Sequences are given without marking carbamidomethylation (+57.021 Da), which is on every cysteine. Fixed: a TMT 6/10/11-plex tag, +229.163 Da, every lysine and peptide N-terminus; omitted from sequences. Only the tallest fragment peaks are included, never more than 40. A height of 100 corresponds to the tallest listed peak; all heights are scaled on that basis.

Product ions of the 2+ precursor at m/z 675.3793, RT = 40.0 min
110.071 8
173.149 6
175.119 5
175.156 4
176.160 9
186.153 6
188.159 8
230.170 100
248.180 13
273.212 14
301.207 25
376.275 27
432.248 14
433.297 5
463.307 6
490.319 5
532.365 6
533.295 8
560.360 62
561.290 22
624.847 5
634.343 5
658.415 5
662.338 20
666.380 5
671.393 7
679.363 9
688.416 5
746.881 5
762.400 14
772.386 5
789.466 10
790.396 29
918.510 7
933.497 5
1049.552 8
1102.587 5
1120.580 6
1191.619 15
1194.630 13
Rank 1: AMETQPSK
P(correct): 0.99
Modifications: only the fixed ones
Formula: C52[13C]8H102N12[15N]2O18S
Calculated monoisotopic mass: 1348.7426 Da
Precursor error: +1.0 ppm
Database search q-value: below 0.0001
Species: Drosophila melanogaster
Stretches of unproven order: none
Assignments:
- cleaved tag, 230.170
- y3, 560.360
- b5, 790.396
- y1, 376.275
- b1, 301.207
- b3, 561.290
- b4, 662.338
- a5, 762.400
- a1, 273.212
- b2, 432.248
- y5, 789.466
- y7, 1049.552
- a3, 533.295
- y4-NH3, 671.393
- y6, 918.510
- y2, 463.307
- b5-H2O, 772.386
- y4, 688.416
- a4, 634.343

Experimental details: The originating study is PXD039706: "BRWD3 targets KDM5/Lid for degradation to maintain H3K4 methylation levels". The material is from Drosophila melanogaster. Protease for the digest: trypsin. Which instrument and fragmentation? Orbitrap Fusion and HCD.